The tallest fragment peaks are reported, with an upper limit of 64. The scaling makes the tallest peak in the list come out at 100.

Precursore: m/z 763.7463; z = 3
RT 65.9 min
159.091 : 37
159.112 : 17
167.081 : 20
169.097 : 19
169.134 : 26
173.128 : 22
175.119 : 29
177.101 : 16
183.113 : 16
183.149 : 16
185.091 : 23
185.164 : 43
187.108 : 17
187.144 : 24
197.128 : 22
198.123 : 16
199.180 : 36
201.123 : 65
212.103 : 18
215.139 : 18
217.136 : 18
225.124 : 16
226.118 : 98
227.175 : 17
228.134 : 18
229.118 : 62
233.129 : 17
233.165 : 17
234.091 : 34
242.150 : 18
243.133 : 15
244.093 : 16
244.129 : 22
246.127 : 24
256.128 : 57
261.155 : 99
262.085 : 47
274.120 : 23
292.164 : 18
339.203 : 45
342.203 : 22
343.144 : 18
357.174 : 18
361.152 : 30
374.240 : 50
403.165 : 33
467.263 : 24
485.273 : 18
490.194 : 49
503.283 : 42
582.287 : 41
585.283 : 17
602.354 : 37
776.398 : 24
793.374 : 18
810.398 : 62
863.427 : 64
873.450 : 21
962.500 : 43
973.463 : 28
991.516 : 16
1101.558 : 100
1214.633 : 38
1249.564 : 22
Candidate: KYPQLQDLDILVSC(+71.04)VEINK (probable)
Calculated monoisotopic mass: 2288.2086 Da; Precursor error: +3.7 ppm; Matched intensity: 42%; Backbone bonds with an ion: 11 of 18; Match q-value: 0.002; Neutral mass: 2288.217 Da; Residues the ladder does not order: K1-Y2, P3-D7, L8-D9, N18-K19
Ion assignments: {"y2-NH3": 244.129, "y2": 261.155, "b2": 292.164, "int(PQL)": 339.203, "int(LDI)": 342.203, "int(VSC(+71.04)-H2O)": 343.144, "int(LQD)": 357.174, "int(VSC(+71.04))": 361.152, "y3": 374.240, "int(C(+71.04)VE)": 403.165, "int(PQLQ)": 467.263, "y4-H2O": 485.273, "int(SC(+71.04)VE)": 490.194, "y4": 503.283, "int(PQLQD)": 582.287, "y5": 602.354, "y6": 776.398, "y7": 863.427, "b7": 873.450, "y8": 962.500, "b9": 1101.558, "b10": 1214.633}

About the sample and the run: Protein digestion was performed with trypsin. MS2 fragmentation method: HCD.